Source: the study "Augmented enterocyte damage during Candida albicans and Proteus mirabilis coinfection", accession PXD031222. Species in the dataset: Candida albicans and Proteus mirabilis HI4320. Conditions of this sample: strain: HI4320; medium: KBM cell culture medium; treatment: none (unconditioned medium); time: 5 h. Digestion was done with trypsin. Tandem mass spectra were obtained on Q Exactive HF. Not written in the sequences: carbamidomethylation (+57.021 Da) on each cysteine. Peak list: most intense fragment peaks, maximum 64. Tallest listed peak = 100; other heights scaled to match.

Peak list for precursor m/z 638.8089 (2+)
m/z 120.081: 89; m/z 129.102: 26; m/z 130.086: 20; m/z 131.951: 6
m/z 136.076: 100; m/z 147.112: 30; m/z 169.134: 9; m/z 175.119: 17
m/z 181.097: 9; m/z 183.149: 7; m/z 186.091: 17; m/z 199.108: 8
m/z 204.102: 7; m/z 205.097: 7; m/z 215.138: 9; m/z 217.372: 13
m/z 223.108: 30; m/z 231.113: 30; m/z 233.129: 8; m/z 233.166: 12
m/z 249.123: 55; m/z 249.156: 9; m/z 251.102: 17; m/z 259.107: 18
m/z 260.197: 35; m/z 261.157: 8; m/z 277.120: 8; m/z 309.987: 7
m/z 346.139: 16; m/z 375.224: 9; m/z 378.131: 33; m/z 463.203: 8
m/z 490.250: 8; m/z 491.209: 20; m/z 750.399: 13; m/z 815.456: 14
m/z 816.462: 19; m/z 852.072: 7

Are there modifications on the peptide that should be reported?
No reportable modification.

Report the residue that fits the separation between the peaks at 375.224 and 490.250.
The peaks are 115.026 apart, matching aspartate (D) with residue mass 115.027.

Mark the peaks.
147.112,y1+
260.197,y2+
375.224,y3+
490.250,y4+
750.399,y6+
277.120,b2+
129.102,y1-H2O+
130.086,y1-NH3+
259.107,b2-H2O+
346.139,b3-H2O+
249.123,a2+
223.108,SY-CO internal
233.166,IF-CO internal
251.102,SY internal
261.157,IF internal
378.131,FDD internal
491.209,IFDD internal
120.081,imm. F
136.076,imm. Y

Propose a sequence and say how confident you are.
EFSYIFDDIK (0.99)

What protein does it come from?
Tail-specific protease (C-terminal-processing peptidase) (prc, B4ETI8, Proteus mirabilis), residues 591 to 600.

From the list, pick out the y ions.
y1, y2, y3, y4 and y6.

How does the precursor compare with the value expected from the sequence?
Theoretical m/z = 638.8084, thus error = +0.7 ppm.

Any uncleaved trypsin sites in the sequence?
No site was missed.